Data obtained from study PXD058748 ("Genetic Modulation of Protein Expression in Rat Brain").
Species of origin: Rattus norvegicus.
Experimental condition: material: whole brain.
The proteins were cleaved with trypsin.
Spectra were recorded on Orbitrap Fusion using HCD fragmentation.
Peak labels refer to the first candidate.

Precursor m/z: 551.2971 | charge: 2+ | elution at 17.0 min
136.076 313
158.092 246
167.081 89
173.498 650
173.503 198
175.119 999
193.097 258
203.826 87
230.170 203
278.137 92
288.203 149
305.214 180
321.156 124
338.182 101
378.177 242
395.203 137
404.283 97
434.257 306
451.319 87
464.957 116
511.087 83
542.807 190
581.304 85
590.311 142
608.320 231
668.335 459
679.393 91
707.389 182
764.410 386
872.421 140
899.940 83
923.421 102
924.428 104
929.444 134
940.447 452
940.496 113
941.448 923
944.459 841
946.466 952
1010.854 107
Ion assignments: y1 (175.119) | y2 (338.182) | y3 (395.203) | y5 (581.304) | y6 (668.335) | b1 (434.257) | b3 (608.320) | b4 (707.389) | b5 (764.410) | y1-NH3 (158.092) | y2-NH3 (321.156) | y3-NH3 (378.177) | b3-H2O (590.311) | a4 (679.393) | imm Y (136.076) | tag ion (305.214)
What it could be:
#1 [+304.2071]-ESSVGYR [99%]
Chemical formula: C41[13C]7H77N11[15N]2O16
Mass error: +0.9 ppm
Intensity explained: 40%
Bonds covered: 6 of 6
Protein: Ras and Rab interactor 1 (Rin1, P97680)
Protein positions: 289-295
Organism: Rattus norvegicus
Measured neutral mass: 1100.580 Da